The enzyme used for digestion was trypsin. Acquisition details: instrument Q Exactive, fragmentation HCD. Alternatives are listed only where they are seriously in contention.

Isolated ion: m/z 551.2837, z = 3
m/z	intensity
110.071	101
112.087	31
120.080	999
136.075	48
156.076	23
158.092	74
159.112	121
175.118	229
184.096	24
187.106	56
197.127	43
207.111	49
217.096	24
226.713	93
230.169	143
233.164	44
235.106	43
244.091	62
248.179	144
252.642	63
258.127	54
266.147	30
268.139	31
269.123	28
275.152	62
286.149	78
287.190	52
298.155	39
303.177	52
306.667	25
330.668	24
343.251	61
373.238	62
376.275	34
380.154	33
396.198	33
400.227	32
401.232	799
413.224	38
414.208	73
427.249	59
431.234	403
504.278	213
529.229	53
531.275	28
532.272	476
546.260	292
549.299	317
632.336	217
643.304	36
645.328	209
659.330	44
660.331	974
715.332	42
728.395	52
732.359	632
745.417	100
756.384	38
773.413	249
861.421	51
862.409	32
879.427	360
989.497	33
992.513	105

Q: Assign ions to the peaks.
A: 175.12 y1+ +R, 303.18 y2+ +Q, 431.23 y3+ +Q, 546.26 y4+ +D, 645.33 y5+ +V, 732.36 y6+ +S, 879.43 y7+ +F, 992.51 y8+ +L, 287.19 b1+ +(tmt)-G, 401.23 b2+ +N, 532.27 b3+ +M, 660.33 b4+ +Q, 773.41 b5+ +L, 158.09 y1-NH3+, 286.15 y2-NH3+, 413.22 y3-H2O+, 414.21 y3-NH3+, 529.23 y4-NH3+, 715.33 y6-NH3+, 861.42 y7-H2O+, 862.41 y7-NH3+, 643.30 b4-NH3+, 756.38 b5-NH3+, 989.50 b7-H2O+, 373.24 a2+, 504.28 a3+, 632.34 a4+, 745.42 a5+, 159.11 SV-CO internal, 187.11 SV internal, 207.11 FS-CO internal, 217.10 FS-H2O internal, 235.11 FS internal, 244.09 DQ internal, 112.09 Imm-R-NH3, 120.08 Imm-F, 230.17 intact tag

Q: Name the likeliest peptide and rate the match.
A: (tmt)-GNMQLFSVDQQR
Estimated confidence: 99%
Other candidates: none

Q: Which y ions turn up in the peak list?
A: y1, y2, y3, y4, y5, y6, y7 and y8.

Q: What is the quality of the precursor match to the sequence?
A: A theoretical m/z of 551.2856 puts the error at -3.5 ppm.

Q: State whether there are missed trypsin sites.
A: None present.